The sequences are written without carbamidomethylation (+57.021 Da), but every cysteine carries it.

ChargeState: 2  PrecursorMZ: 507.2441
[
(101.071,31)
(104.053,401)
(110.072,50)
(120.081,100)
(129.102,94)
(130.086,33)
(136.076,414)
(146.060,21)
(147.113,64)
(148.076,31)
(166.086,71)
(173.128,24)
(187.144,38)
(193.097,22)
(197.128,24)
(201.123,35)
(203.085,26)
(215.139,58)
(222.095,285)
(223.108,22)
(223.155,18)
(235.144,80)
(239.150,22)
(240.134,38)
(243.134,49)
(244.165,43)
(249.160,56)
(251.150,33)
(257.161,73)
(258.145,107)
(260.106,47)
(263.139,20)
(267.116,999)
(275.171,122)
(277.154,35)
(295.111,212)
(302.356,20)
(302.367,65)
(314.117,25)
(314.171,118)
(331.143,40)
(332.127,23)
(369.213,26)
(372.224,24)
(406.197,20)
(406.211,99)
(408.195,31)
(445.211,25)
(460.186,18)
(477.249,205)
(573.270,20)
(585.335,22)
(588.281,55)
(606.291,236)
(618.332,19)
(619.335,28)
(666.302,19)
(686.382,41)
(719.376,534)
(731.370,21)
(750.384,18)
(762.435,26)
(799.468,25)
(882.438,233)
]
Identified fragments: y1 +K = 147.11 | y2 +Q = 275.17 | y3 +M = 406.21 | y4 +A = 477.25 | y5 +E = 606.29 | y6 +L = 719.38 | y7 +Y = 882.44 | b2 +MY = 295.11 | b3 +L = 408.20 | y1-H2O = 129.10 | y1-NH3 = 130.09 | y2-H2O = 257.16 | y2-NH3 = 258.15 | y5-H2O = 588.28 | a2 = 267.12 | int. AM = 203.09 | int. LE = 243.13 | int. YL-CO = 249.16 | int. MQ = 260.11 | int. YL = 277.15 | int. EAM-H2O = 314.12 | int. LEA = 314.17 | int. AMQ = 331.14 | int. EAM = 332.13 | int. YLE = 406.20 | int. LEAM = 445.21 | int. EAMQ = 460.19 | imm. Q = 101.07 | imm. M = 104.05 | imm. Y = 136.08
Sequences that fit:
1) MYLEAMQK (very strong, 99%)
Calculated monoisotopic mass: 1012.4722 Da | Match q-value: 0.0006 | Protein: Protein HflK (hflK, A0A378K252) | Location: 303-310 | Species: Legionella pneumophila | Residues whose order the peaks leave open: none
Probable co-eluting peptide: LTITVNPGAK, 2+, precursor 507.30. Ions: b2 = 215.14 | y4 = 372.22 | y6 = 585.34 | y7 = 686.38 | y8 = 799.47

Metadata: The sample was taken from Legionella pneumophila. Peptides were generated by digestion with trypsin. Peptides were fragmented with HCD and the spectra were recorded on Q Exactive.